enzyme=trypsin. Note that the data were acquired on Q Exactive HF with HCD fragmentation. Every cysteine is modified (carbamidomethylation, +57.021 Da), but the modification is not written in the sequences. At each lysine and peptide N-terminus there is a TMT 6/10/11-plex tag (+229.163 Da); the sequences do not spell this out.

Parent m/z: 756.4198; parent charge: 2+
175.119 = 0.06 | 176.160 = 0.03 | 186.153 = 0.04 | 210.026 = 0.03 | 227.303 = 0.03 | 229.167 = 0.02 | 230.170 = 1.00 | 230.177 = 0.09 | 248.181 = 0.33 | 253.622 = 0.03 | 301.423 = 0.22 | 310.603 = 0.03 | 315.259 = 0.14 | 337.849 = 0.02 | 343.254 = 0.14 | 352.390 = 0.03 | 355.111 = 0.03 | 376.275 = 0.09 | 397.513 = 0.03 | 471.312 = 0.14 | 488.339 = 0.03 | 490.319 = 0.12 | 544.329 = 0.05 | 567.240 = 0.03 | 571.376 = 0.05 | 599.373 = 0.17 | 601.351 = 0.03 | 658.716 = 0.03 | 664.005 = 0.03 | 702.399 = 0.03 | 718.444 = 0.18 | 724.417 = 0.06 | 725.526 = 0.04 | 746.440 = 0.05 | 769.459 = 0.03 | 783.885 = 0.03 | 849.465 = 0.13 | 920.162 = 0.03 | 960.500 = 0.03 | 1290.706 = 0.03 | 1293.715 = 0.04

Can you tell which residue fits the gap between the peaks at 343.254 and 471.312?
The residue mass of glutamine (Q) is 128.059, which matches the gap of 128.058.

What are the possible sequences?
LQQFM(ox)ENK
Probability: 99%

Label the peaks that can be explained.
230.170 cleaved tag
315.259 a1
343.254 b1
376.275 y1
471.312 b2
490.319 y2
571.376 a3
599.373 b3
601.351 y3-H2O
702.399 y4-CH4SO
718.444 a4
724.417 prec-CH4SO^2
746.440 b4
849.465 y5-CH4SO

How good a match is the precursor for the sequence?
Calculated m/z: 756.4182; error: +2.1 ppm.

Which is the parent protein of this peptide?
Microtubule-actin cross-linking factor 1, isoforms 1/2/3/4 (Macf1, Q9QXZ0), residues 4195 to 4202.

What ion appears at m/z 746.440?
m/z 746.440 is assigned as b4, that is, the first 4 residues (LQQF), charge 1+.